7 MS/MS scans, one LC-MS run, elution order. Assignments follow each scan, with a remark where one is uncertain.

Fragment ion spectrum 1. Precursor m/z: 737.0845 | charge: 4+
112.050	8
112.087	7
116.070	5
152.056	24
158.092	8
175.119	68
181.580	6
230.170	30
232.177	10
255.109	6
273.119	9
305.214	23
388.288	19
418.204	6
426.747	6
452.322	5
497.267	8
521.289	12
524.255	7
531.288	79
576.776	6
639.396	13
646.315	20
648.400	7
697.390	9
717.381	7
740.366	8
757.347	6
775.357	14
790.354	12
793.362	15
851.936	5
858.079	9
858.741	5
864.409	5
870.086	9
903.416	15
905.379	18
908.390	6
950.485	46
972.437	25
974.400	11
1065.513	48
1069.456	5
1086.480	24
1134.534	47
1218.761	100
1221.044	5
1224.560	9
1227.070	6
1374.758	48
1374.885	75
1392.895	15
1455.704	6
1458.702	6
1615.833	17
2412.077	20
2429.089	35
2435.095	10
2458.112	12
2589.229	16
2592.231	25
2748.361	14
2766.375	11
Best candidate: [TMTpro]-TDRGTDDS[Phospho]PK[TMTpro]NS[Phospho]QEDLQDR
Conf.: near certain, 98%
Chemical formula: C100[13C]14H189N31[15N]4O51P2
Bonds covered: 9 of 18
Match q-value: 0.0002
Measured neutral mass: 2944.309 Da
Ion assignments:
112.050	8	?
112.087	7	immonium R-17
116.070	5	?
152.056	24	?
158.092	8	y1-17
175.119	68	y1
181.580	6	?
230.170	30	?
232.177	10	?
255.109	6	?
273.119	9	y2-17
305.214	23	cleaved tag
388.288	19	?
418.204	6	y3
426.747	6	?
452.322	5	?
497.267	8	?
521.289	12	b2
524.255	7	b7-18^2
531.288	79	y4
576.776	6	?
639.396	13	?
646.315	20	y5
648.400	7	?
697.390	9	?
717.381	7	b4-17
740.366	8	?
757.347	6	y6-18
775.357	14	y6
790.354	12	?
793.362	15	?
851.936	5	?
858.079	9	?
858.741	5	?
864.409	5	?
870.086	9	?
903.416	15	y7
905.379	18	?
908.390	6	?
950.485	46	b6
972.437	25	y8-98
974.400	11	?
1065.513	48	b7
1069.456	5	?
1086.480	24	y9-98
1134.534	47	b8-98
1218.761	100	?
1221.044	5	?
1224.560	9	?
1227.070	6	?
1374.758	48	?
1374.885	75	?
1392.895	15	?
1455.704	6	?
1458.702	6	?
1615.833	17	y11-98
2412.077	20	?
2429.089	35	?
2435.095	10	?
2458.112	12	?
2589.229	16	?
2592.231	25	?
2748.361	14	?
2766.375	11	?

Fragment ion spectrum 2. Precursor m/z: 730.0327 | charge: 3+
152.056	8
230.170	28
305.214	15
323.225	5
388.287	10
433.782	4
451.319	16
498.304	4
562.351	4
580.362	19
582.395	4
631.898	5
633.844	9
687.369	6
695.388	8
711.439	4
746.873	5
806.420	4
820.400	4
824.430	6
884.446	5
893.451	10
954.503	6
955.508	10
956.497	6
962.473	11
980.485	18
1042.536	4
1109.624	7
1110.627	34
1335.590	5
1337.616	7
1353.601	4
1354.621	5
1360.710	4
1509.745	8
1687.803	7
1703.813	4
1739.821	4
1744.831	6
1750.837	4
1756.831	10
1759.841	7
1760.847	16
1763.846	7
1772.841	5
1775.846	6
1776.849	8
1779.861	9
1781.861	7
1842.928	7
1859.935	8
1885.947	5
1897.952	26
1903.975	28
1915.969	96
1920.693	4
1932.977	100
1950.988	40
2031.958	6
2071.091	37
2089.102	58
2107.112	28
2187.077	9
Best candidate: [TMTpro]-K[TMTpro]EEDSS[Phospho]EDEK[TMTpro]
Conf.: very likely, 85%
Also possible: [TMTpro]-K[TMTpro]EEDS[Phospho]SEDEK[TMTpro] - long shot, 15%
The site of the modification is ambiguous.
Chemical formula: C70[13C]21H150N15[15N]6O37P
Bonds covered: 7 of 9
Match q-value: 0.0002
Taxon: Mus musculus
Measured neutral mass: 2187.076 Da
Ion assignments (best match):
152.056	8	?
230.170	28	?
305.214	15	cleaved tag
323.225	5	?
388.287	10	?
433.782	4	b2^2
451.319	16	y1
498.304	4	b3^2
562.351	4	y2-18
580.362	19	y2
582.395	4	?
631.898	5	?
633.844	9	b6-98^2
687.369	6	?
695.388	8	y3
711.439	4	?
746.873	5	?
806.420	4	y4-18
820.400	4	b9-98^2
824.430	6	y4
884.446	5	?
893.451	10	y5-98
954.503	6	?
955.508	10	?
956.497	6	?
962.473	11	?
980.485	18	y6-98
1042.536	4	?
1109.624	7	?
1110.627	34	b4
1335.590	5	?
1337.616	7	?
1353.601	4	y9-98
1354.621	5	?
1360.710	4	?
1509.745	8	?
1687.803	7	?
1703.813	4	?
1739.821	4	?
1744.831	6	?
1750.837	4	?
1756.831	10	?
1759.841	7	?
1760.847	16	?
1763.846	7	?
1772.841	5	?
1775.846	6	?
1776.849	8	?
1779.861	9	?
1781.861	7	?
1842.928	7	?
1859.935	8	?
1885.947	5	?
1897.952	26	?
1903.975	28	?
1915.969	96	?
1920.693	4	?
1932.977	100	?
1950.988	40	?
2031.958	6	?
2071.091	37	?
2089.102	58	?
2107.112	28	?
2187.077	9	?

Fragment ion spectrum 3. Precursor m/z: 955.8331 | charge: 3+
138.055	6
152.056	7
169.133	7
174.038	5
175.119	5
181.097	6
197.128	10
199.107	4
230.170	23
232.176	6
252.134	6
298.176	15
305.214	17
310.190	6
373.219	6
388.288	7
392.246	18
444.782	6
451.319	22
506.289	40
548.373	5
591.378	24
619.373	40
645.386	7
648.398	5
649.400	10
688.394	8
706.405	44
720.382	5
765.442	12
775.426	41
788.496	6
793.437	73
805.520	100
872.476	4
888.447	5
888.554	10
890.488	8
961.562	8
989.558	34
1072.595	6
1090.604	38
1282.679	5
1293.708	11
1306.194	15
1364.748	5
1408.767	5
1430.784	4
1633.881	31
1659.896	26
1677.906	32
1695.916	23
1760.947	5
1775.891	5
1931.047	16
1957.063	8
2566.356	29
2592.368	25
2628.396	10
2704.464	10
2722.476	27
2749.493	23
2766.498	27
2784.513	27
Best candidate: [TMTpro]-SNISSPVTPTAASSSSTT[Phospho]PTRK[TMTpro]
Conf.: very likely, 95%
Chemical formula: C105[13C]14H204N29[15N]4O45P
Bonds covered: 11 of 21
Measured neutral mass: 2864.477 Da
Ion assignments:
138.055	6	?
152.056	7	?
169.133	7	internal PV-28
174.038	5	?
175.119	5	?
181.097	6	internal TP-18
197.128	10	internal PV
199.107	4	internal TP
230.170	23	?
232.176	6	?
252.134	6	?
298.176	15	internal PVT
305.214	17	cleaved tag
310.190	6	?
373.219	6	?
388.288	7	?
392.246	18	b1
444.782	6	y5-98^2
451.319	22	y1
506.289	40	b2
548.373	5	?
591.378	24	a3
619.373	40	b3
645.386	7	?
648.398	5	?
649.400	10	?
688.394	8	b4-18
706.405	44	b4
720.382	5	?
765.442	12	a5
775.426	41	b5-18
788.496	6	y4-17
793.437	73	b5
805.520	100	y4
872.476	4	b6-18
888.447	5	y14^2
888.554	10	y5-98
890.488	8	b6
961.562	8	a7
989.558	34	b7
1072.595	6	b8-18
1090.604	38	b8
1282.679	5	?
1293.708	11	?
1306.194	15	?
1364.748	5	?
1408.767	5	y11-98
1430.784	4	b12
1633.881	31	?
1659.896	26	?
1677.906	32	y14-98
1695.916	23	?
1760.947	5	?
1775.891	5	y14
1931.047	16	?
1957.063	8	?
2566.356	29	?
2592.368	25	?
2628.396	10	?
2704.464	10	?
2722.476	27	?
2749.493	23	?
2766.498	27	?
2784.513	27	?

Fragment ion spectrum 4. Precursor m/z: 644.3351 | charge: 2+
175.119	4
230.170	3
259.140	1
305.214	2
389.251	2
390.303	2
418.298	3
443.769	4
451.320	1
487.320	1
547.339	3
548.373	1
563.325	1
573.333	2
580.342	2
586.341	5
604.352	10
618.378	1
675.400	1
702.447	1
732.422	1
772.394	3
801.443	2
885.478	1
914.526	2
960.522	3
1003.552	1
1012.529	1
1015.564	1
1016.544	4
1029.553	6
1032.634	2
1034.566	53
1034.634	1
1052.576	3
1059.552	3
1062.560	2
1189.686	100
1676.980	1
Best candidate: [TMTpro]-LEAGGS[Phospho]LTR
Conf.: very likely, 90%
Chemical formula: C45[13C]7H92N13[15N]2O20P
Bonds covered: 7 of 8
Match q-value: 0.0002
Taxon: Mus musculus
Measured neutral mass: 1286.656 Da
Ion assignments:
175.119	4	y1
230.170	3	?
259.140	1	y2-17
305.214	2	cleaved tag
389.251	2	y3
390.303	2	a1
418.298	3	b1
443.769	4	?
451.320	1	?
487.320	1	?
547.339	3	b2
548.373	1	?
563.325	1	?
573.333	2	?
580.342	2	?
586.341	5	?
604.352	10	?
618.378	1	b3
675.400	1	b4
702.447	1	?
732.422	1	b5
772.394	3	y8-98
801.443	2	b6-98
885.478	1	?
914.526	2	b7-98
960.522	3	?
1003.552	1	?
1012.529	1	?
1015.564	1	?
1016.544	4	?
1029.553	6	?
1032.634	2	?
1034.566	53	?
1034.634	1	?
1052.576	3	?
1059.552	3	?
1062.560	2	?
1189.686	100	?
1676.980	1	?

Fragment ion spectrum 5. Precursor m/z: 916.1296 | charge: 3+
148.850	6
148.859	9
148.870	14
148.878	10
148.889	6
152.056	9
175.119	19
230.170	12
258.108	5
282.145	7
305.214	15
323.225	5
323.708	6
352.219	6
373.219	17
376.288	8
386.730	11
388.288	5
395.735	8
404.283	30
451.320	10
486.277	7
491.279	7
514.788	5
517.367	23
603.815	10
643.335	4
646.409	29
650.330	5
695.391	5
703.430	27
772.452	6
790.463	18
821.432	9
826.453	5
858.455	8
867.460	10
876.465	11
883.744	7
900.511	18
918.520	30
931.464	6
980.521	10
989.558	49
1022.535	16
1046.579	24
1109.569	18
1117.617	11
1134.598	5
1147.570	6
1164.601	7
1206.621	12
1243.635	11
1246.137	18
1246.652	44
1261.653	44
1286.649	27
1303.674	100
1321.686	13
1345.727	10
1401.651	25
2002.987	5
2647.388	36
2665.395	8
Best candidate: [TMTpro]-VLEGSQAGAEVPPSPETPRS[Phospho]PTR
Conf.: very likely, 90%
Chemical formula: C108[13C]7H190N31[15N]2O42P
Bonds covered: 13 of 22
Taxon: Mus musculus
Measured neutral mass: 2745.367 Da
Ion assignments:
148.850	6	?
148.859	9	?
148.870	14	?
148.878	10	?
148.889	6	?
152.056	9	?
175.119	19	y1
230.170	12	?
258.108	5	internal GAE
282.145	7	internal PPS
305.214	15	cleaved tag
323.225	5	?
323.708	6	?
352.219	6	?
373.219	17	y3
376.288	8	a1
386.730	11	?
388.288	5	?
395.735	8	?
404.283	30	b1
451.320	10	?
486.277	7	?
491.279	7	?
514.788	5	?
517.367	23	b2
603.815	10	y11-98^2
643.335	4	?
646.409	29	b3
650.330	5	?
695.391	5	y6-98
703.430	27	b4
772.452	6	b5-18
790.463	18	b5
821.432	9	?
826.453	5	?
858.455	8	?
867.460	10	?
876.465	11	?
883.744	7	?
900.511	18	b6-18
918.520	30	b6
931.464	6	?
980.521	10	?
989.558	49	b7
1022.535	16	y9-98
1046.579	24	b8
1109.569	18	y10-98
1117.617	11	b9
1134.598	5	?
1147.570	6	?
1164.601	7	?
1206.621	12	y11-98
1243.635	11	?
1246.137	18	?
1246.652	44	b10
1261.653	44	?
1286.649	27	?
1303.674	100	y12-98
1321.686	13	?
1345.727	10	b11
1401.651	25	y12
2002.987	5	y20-98
2647.388	36	?
2665.395	8	?

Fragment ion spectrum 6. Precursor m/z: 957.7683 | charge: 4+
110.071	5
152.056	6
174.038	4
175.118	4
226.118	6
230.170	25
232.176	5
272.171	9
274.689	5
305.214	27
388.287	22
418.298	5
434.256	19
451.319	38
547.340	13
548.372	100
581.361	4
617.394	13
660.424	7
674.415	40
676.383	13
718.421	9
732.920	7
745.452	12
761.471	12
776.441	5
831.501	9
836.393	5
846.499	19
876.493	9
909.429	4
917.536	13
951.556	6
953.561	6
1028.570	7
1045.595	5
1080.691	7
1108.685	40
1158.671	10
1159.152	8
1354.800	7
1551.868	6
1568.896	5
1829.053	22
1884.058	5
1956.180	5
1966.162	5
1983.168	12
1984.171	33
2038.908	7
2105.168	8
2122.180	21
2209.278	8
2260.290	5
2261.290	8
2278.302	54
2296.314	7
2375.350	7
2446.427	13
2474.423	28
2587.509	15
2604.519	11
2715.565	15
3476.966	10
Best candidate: [TMTpro]-ELEK[TMTpro]PMQSK[TMTpro]PQS[Phospho]PVIQATAGS[Phospho]PK[TMTpro]
Conf.: near certain, 99%
Chemical formula: C138[13C]28H281N33[15N]8O53P2S
Bonds covered: 10 of 22
Taxon: Mus musculus
Measured neutral mass: 3827.044 Da
Ion assignments:
110.071	5	?
152.056	6	?
174.038	4	?
175.118	4	?
226.118	6	internal PQ
230.170	25	?
232.176	5	?
272.171	9	?
274.689	5	y2^2
305.214	27	cleaved tag
388.287	22	?
418.298	5	?
434.256	19	b1
451.319	38	y1
547.340	13	b2
548.372	100	y2
581.361	4	?
617.394	13	y3-98
660.424	7	?
674.415	40	y4-98
676.383	13	b3
718.421	9	?
732.920	7	b7^2
745.452	12	y5-98
761.471	12	?
776.441	5	b8^2
831.501	9	?
836.393	5	?
846.499	19	y6-98
876.493	9	internal PMQSK[TMTpro]
909.429	4	?
917.536	13	y7-98
951.556	6	?
953.561	6	?
1028.570	7	?
1045.595	5	y8-98
1080.691	7	a4
1108.685	40	b4
1158.671	10	y9-98
1159.152	8	?
1354.800	7	y11-98
1551.868	6	b8
1568.896	5	?
1829.053	22	?
1884.058	5	?
1956.180	5	a9
1966.162	5	b9-18
1983.168	12	?
1984.171	33	b9
2038.908	7	?
2105.168	8	?
2122.180	21	?
2209.278	8	b11
2260.290	5	?
2261.290	8	?
2278.302	54	b12-98
2296.314	7	?
2375.350	7	b13-98
2446.427	13	?
2474.423	28	b14-98
2587.509	15	b15-98
2604.519	11	?
2715.565	15	b16-98
3476.966	10	?

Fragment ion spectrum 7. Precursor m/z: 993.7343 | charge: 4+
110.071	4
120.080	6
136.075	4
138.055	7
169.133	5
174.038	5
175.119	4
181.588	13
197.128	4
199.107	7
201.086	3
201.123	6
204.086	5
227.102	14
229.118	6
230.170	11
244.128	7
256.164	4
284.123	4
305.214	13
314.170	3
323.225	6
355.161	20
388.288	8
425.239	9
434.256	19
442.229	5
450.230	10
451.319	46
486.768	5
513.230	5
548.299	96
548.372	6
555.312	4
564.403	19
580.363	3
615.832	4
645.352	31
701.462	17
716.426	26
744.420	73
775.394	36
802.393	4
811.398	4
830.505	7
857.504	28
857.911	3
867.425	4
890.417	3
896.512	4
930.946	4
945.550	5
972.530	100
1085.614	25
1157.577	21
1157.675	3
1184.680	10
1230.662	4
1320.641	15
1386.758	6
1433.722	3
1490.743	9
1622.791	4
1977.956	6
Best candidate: [TMTpro]-ENPVLDIVS[Phospho]NPEQSAVEQGDSNSSFNEHLK[TMTpro]
Conf.: long shot, 25%
Also possible: [TMTpro]-ENPVLDIVSNPEQS[Phospho]AVEQGDSNSSFNEHLK[TMTpro] - long shot, 25%; [TMTpro]-ENPVLDIVSNPEQSAVEQGDS[Phospho]NSSFNEHLK[TMTpro] - long shot, 15%; [TMTpro]-ENPVLDIVSNPEQSAVEQGDSNS[Phospho]SFNEHLK[TMTpro] - long shot, 10%
The site of the modification is ambiguous.
Measured neutral mass: 3970.908 Da
Ion assignments (best match):
110.071	4	immonium H
120.080	6	immonium F
136.075	4	?
138.055	7	?
169.133	5	internal PV-28
174.038	5	?
175.119	4	?
181.588	13	?
197.128	4	internal PV
199.107	7	internal PE-28
201.086	3	?
201.123	6	internal LD-28
204.086	5	?
227.102	14	internal PE
229.118	6	internal LD
230.170	11	?
244.128	7	?
256.164	4	?
284.123	4	?
305.214	13	cleaved tag
314.170	3	?
323.225	6	?
355.161	20	internal PEQ
388.288	8	?
425.239	9	internal PVLD
434.256	19	b1
442.229	5	?
450.230	10	?
451.319	46	y1
486.768	5	?
513.230	5	internal PEQSA
548.299	96	b2
548.372	6	?
555.312	4	?
564.403	19	y2
580.363	3	?
615.832	4	?
645.352	31	b3
701.462	17	y3
716.426	26	a4
744.420	73	b4
775.394	36	?
802.393	4	?
811.398	4	y12-17^2
830.505	7	y4
857.504	28	b5
857.911	3	?
867.425	4	?
890.417	3	?
896.512	4	?
930.946	4	?
945.550	5	?
972.530	100	b6
1085.614	25	b7
1157.577	21	?
1157.675	3	?
1184.680	10	b8
1230.662	4	?
1320.641	15	?
1386.758	6	?
1433.722	3	?
1490.743	9	?
1622.791	4	?
1977.956	6	b15

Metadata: Material from Mus musculus was analysed. For digestion, trypsin was used. Measured on Orbitrap Fusion Lumos.